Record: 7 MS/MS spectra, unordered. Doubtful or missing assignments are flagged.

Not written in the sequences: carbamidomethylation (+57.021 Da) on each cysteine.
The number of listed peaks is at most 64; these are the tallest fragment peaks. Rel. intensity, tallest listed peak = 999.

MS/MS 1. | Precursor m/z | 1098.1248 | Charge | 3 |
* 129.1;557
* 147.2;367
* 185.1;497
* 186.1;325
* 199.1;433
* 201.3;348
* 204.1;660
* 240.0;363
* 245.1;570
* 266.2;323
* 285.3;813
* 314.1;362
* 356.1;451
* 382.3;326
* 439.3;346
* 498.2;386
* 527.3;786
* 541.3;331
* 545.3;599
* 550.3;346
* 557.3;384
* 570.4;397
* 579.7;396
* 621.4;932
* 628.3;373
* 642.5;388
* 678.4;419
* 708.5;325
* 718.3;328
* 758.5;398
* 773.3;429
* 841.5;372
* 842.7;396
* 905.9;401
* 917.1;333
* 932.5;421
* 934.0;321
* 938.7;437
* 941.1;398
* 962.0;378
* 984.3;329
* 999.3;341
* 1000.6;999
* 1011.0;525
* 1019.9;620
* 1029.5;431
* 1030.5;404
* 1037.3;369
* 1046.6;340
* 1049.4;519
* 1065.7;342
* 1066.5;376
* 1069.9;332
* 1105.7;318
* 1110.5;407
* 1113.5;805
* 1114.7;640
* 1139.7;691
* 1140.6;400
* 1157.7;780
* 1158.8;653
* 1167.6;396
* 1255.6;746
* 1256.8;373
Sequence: none found

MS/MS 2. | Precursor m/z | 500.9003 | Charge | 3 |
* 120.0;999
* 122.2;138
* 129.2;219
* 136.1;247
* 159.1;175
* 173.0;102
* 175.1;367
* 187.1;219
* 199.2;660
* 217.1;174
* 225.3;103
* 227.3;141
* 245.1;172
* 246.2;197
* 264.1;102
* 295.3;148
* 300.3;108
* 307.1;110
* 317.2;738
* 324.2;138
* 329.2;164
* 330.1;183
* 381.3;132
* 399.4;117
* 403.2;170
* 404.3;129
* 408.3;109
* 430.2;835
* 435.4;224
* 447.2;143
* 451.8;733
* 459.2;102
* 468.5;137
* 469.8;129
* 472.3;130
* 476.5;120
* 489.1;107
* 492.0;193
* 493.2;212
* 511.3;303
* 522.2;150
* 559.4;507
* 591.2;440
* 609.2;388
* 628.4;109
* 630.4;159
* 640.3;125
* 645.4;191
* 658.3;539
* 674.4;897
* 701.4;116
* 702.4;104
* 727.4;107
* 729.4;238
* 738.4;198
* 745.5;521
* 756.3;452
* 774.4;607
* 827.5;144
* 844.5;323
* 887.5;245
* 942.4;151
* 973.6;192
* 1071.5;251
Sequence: S[+79.9663]RPTSFADELAAR (fair) / SRPT[+79.9663]SFADELAAR (speculative)
Localization is not certain.
Fragment annotation (best match): imm(F) (120.0), y3++ (159.1), y1 (175.1), y2 (246.2), b2-NH3 (307.1), y3 (317.2), b2 (324.2), b3-H2O (403.2), y4 (430.2), y8++ (447.2), parent-H3PO4+++ (468.5), b5-H3PO4 (511.3), b4 (522.2), y5 (559.4), b5-H2O (591.2), b5 (609.2), b11++ (628.4), y6 (674.4), y7-H2O (727.4), b7-H3PO4 (729.4), y7 (745.5), b6 (756.3), b7 (827.5), b8 (942.4), b9 (1071.5)

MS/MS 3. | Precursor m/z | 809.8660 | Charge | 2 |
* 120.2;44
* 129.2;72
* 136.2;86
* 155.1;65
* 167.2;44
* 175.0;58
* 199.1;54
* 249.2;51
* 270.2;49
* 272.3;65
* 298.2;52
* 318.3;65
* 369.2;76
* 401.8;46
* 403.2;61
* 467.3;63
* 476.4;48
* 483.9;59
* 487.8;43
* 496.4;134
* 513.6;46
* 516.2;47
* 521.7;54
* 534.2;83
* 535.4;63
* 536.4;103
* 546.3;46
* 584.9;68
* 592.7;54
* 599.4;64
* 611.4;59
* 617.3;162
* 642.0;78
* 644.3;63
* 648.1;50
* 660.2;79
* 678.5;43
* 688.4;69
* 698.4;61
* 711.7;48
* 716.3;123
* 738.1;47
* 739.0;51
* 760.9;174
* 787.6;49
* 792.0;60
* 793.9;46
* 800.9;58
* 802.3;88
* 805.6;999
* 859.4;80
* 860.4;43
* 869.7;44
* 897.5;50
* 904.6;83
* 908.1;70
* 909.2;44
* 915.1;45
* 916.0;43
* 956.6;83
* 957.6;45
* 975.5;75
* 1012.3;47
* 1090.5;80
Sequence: TFS[+79.9663]LDAVPPDHSPR (fair) / T[+79.9663]FSLDAVPPDHSPR (speculative)
Localization is not certain.
Species: Homo sapiens
Fragment annotation (best match): imm(F) (120.2), b2 (249.2), y2 (272.3), b3-H3PO4 (318.3), y4 (496.4), b5-H3PO4 (546.3), y5 (611.4), b6-H3PO4 (617.3), b5 (644.3), b7-H3PO4 (716.3), parent-H3PO4++ (760.9), y7-H2O (787.6), y7 (805.6), y8 (904.6), y9 (975.5), y10 (1090.5)

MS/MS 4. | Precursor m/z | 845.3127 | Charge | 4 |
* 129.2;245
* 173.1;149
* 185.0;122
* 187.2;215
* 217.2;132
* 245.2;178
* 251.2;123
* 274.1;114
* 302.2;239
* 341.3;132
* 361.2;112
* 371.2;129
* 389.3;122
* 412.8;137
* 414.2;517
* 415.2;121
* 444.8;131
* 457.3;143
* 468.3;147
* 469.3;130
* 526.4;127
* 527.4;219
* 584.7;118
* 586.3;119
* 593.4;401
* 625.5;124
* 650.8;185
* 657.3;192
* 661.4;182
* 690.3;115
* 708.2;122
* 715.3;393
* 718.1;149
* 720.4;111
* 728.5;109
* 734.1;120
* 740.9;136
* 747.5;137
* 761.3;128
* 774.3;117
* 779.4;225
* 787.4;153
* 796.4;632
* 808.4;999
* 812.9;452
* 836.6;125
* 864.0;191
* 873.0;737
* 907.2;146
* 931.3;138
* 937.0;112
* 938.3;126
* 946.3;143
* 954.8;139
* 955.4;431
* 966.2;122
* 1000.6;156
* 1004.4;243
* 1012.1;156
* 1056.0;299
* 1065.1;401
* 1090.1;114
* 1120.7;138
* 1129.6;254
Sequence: DGESDGFADEEES[+79.9663]GEEGEEDQEEGREPGAGR (firm)
Bonds covered: 13 of 30
Species: Homo sapiens
Fragment annotation: b2 (173.1), a3 (274.1), b3 (302.2), b4-H2O (371.2), b4 (389.3), y5 (457.3), y6 (586.3), y11++ (593.4), y17+++ (625.5), b7-H2O (690.3), b7 (708.2), y13++ (715.3), b8-H2O (761.3), b8 (779.4), y22-H3PO4+++ (796.4), y15++ (808.4), y16++ (873.0), y18++ (966.2), y19-H3PO4++ (1000.6), y20-H3PO4++ (1065.1), y21-H3PO4++ (1129.6)

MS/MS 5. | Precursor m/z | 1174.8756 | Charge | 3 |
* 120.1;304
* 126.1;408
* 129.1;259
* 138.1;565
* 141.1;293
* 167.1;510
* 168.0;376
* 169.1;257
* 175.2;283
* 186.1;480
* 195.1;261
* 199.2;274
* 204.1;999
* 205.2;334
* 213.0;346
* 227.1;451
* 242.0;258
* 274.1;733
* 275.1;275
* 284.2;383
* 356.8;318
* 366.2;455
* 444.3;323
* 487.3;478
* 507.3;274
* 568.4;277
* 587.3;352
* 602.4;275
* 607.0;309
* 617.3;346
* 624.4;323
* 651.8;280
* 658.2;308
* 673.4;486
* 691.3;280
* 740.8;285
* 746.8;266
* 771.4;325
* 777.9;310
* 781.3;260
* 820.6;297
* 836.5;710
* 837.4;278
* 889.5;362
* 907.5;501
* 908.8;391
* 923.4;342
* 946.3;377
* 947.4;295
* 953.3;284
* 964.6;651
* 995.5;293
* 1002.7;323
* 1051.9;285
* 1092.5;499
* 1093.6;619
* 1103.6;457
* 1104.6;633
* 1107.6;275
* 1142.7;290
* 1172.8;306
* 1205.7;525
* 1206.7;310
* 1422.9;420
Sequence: unassigned

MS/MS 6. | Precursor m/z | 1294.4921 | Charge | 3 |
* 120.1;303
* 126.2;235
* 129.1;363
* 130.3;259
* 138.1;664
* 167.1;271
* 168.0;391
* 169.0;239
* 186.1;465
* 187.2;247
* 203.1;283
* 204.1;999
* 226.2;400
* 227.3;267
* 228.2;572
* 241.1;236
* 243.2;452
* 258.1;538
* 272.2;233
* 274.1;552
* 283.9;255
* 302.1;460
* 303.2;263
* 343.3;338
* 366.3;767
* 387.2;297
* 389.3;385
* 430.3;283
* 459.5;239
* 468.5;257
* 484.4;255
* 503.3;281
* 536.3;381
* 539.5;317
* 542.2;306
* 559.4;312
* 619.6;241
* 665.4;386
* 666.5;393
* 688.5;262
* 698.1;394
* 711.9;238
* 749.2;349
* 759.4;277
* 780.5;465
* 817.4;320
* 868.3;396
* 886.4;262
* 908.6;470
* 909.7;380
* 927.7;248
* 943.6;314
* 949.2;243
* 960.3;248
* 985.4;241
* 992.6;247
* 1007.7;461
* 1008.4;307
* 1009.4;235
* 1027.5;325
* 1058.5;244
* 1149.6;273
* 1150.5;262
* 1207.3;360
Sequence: unassigned

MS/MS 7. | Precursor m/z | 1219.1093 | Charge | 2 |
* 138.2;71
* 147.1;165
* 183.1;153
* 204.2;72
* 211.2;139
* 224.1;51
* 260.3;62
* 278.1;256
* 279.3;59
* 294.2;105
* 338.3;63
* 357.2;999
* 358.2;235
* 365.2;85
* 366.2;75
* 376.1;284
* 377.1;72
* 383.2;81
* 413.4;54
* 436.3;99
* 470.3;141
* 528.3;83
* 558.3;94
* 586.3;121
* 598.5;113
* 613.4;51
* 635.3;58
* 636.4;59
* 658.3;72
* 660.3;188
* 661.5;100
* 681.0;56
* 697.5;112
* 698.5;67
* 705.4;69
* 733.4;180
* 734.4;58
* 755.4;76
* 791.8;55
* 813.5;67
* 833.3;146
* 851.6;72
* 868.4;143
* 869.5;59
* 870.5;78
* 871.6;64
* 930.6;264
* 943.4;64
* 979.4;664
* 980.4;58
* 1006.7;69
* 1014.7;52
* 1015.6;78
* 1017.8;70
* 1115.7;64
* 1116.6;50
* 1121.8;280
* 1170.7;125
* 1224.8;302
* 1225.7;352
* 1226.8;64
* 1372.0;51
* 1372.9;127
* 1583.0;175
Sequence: VIST[+79.9663]PPT[+79.9663]PIFPISDDVGAIPIK (tentative) / VIS[+79.9663]TPPT[+79.9663]PIFPISDDVGAIPIK (tentative)
Localization is not certain.
Species: Homo sapiens
Fragment annotation (best match): y1 (147.1), y2 (260.3), y3 (357.2), y3 isotope (358.2), b4-H3PO4 (383.2), y4 (470.3), y6 (598.5), b6-NH3 (658.3), y7 (697.5), y7 isotope (698.5), y16-H3PO4++ (833.3), y17++ (930.6), y18++ (979.4), y10 (1014.7), b10-H3PO4 (1115.7), b10-H3PO4 isotope (1116.6), y12 (1224.8)

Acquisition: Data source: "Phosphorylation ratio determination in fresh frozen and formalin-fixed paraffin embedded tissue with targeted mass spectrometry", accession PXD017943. Organism(s): Homo sapiens. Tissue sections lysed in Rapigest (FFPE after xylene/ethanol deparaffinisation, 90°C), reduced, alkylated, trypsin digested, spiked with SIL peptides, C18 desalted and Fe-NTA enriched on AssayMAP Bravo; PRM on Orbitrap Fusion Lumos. Spectra from Orbitrap Fusion Lumos. Fragment m/z values are accurate only to about 0.5.